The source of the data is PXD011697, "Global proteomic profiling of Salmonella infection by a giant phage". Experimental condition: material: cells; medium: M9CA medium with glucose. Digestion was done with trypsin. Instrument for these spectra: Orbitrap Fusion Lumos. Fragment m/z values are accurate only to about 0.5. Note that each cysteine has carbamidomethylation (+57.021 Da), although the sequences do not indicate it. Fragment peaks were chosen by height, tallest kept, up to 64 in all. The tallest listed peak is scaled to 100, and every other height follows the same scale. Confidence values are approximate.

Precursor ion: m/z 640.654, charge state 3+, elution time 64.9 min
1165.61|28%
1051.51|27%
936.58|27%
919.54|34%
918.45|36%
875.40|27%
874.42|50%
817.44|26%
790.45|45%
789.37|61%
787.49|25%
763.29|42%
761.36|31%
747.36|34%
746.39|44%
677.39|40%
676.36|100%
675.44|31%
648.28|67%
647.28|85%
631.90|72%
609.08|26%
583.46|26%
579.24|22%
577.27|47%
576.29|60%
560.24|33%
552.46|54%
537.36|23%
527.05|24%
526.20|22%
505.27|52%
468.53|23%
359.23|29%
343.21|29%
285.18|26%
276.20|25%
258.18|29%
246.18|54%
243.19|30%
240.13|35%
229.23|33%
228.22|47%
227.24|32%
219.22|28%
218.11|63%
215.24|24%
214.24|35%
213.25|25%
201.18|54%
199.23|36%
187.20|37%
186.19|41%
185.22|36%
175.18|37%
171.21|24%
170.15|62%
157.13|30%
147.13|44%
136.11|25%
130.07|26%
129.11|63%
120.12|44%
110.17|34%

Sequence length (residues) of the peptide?
19 amino acid residues.

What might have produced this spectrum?
DRFSAVLEQGAVAAGGDEK
Confidence: 0.99

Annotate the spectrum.
Imm-F (120.12); y_1-18 (129.11); y_1 (147.13); y_2-18 (258.18); y_2 (276.20); y_5 (505.27); b_10^2+ (552.46); y_6 (576.29); y_7 (647.28); b_6 (676.36); b_6 isotope (677.39); y_8 (746.39); b_7 (789.37); y_9 (817.44); y_10 (874.42); y_10 isotope (875.40); b_8 (918.45)

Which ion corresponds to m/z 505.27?
m/z 505.27, ion y_5, the last 5 residues (GGDEK), charge 1+.